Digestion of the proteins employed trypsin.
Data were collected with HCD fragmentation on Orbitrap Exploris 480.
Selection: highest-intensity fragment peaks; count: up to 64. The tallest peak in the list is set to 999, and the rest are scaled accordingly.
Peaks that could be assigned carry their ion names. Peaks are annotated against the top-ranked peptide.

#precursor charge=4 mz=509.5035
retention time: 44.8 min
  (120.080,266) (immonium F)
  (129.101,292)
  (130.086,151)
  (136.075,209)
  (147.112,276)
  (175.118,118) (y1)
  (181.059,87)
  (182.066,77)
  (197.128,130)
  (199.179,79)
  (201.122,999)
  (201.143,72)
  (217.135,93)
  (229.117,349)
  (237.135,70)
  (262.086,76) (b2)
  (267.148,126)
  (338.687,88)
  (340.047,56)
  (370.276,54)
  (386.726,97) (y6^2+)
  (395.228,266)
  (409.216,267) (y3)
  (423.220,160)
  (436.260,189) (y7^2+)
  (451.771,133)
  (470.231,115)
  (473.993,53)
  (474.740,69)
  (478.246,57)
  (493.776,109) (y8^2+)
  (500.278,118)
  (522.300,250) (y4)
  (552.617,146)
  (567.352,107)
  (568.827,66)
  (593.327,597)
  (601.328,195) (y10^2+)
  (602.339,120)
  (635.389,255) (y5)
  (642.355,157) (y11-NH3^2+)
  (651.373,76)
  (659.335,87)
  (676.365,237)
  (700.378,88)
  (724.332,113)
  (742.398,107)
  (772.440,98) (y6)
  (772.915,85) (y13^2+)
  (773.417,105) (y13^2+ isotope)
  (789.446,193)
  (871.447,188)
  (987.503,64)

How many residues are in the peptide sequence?
Number of residues: 17.

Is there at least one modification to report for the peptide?
Yes, modified as follows: oxidation on M2.

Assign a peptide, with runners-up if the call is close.
NM(+15.99)TQDEVSKDVHLLFSR
Certainty: very strong

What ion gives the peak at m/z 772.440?
For m/z 772.440, the assignment is y6: the last 6 residues (HLLFSR), charge 1+.